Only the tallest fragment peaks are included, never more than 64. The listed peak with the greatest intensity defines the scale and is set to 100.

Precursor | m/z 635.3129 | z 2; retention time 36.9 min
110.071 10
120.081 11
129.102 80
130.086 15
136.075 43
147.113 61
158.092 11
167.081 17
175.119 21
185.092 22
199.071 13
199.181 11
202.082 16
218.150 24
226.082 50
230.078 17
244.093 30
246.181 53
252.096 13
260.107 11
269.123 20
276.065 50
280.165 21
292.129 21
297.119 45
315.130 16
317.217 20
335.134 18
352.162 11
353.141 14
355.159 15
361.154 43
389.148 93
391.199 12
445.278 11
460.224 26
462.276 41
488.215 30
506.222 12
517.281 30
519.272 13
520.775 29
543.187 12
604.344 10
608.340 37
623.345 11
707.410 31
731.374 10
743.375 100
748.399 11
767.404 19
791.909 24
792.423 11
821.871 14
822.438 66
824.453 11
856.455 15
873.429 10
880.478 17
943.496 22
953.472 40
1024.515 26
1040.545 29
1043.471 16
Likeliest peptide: NDPSLPEPACVK [0.99]
Calculated mass: 1268.6071 Da
Precursor error: +3.3 ppm
Protein match: Asparagine--tRNA ligase, cytoplasmic (Nars1, Q8BP47)
Position in protein: 116-127
Taxon: Mus musculus
Identified fragments:
110.071 10 ?
120.081 11 ?
129.102 80 y1-H2O
130.086 15 y1-NH3
136.075 43 ?
147.113 61 y1
158.092 11 ?
167.081 17 ?
175.119 21 ?
185.092 22 ?
199.071 13 ?
199.181 11 ?
202.082 16 a2
218.150 24 ?
226.082 50 ?
230.078 17 b2
244.093 30 ?
246.181 53 y2
252.096 13 ?
260.107 11 ?
269.123 20 ?
276.065 50 ?
280.165 21 ?
292.129 21 ?
297.119 45 ?
315.130 16 ?
317.217 20 ?
335.134 18 ?
352.162 11 ?
353.141 14 ?
355.159 15 ?
361.154 43 ?
389.148 93 ?
391.199 12 ?
445.278 11 ?
460.224 26 ?
462.276 41 ?
488.215 30 ?
506.222 12 ?
517.281 30 y5
519.272 13 ?
520.775 29 y10^2+
543.187 12 ?
604.344 10 ?
608.340 37 ?
623.345 11 ?
707.410 31 ?
731.374 10 ?
743.375 100 y7
748.399 11 ?
767.404 19 ?
791.909 24 ?
792.423 11 ?
821.871 14 ?
822.438 66 ?
824.453 11 ?
856.455 15 y8
873.429 10 ?
880.478 17 ?
943.496 22 y9
953.472 40 ?
1024.515 26 ?
1040.545 29 y10
1043.471 16 ?

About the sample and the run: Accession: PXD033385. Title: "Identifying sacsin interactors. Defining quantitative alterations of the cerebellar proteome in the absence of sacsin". Species in the dataset: Homo sapiens and Mus musculus. Recorded for this sample: strain: C57BL/6; material: cerebellum; genotype: wild type; extract: whole tissue lysate (8 M urea); method: Orbitrap Exploris 480. Proteolytic enzyme: trypsin. MS2 fragmentation method: HCD.